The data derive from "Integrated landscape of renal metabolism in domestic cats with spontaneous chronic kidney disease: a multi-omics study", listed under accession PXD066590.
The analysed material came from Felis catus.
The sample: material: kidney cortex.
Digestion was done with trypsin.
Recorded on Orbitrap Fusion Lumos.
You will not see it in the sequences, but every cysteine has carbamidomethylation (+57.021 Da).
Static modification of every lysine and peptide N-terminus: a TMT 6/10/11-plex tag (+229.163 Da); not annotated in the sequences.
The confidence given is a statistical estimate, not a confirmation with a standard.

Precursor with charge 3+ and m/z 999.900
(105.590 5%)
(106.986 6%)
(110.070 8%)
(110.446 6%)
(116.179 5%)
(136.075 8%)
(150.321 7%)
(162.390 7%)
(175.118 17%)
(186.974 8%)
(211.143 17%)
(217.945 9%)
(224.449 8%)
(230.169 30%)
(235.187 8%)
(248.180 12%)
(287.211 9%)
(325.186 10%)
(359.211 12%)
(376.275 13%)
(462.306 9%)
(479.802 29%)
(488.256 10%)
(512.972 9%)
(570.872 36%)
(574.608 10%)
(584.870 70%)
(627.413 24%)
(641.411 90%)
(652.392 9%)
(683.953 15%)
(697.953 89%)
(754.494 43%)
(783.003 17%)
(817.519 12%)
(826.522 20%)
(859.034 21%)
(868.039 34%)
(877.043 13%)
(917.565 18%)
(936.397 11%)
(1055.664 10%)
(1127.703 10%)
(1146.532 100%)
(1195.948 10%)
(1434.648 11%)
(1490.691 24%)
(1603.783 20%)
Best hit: EEIKPILLLGSTVPLCSAQWER
Estimated probability: 0.99
Modified residues: only the fixed ones | Theoretical neutral mass: 2996.6775 Da | Explained intensity: 69% | Bond coverage: 13 of 21 | Measured neutral mass: 2996.678 Da
What each peak is: y1 (175.118) | y7 (936.397) | y9 (1146.532) | y13 (1490.691) | y14 (1603.783) | b1 (359.211) | b2 (488.256) | b4++ (479.802) | b6++ (584.870) | b7++ (641.411) | b8++ (697.953) | b9++ (754.494) | b10++ (783.003) | b11++ (826.522) | b12++ (877.043) | b11-H2O++ (817.519) | b12-H2O++ (868.039) | b13-H2O++ (917.565) | internal PI (211.143) | cleaved tag (230.169)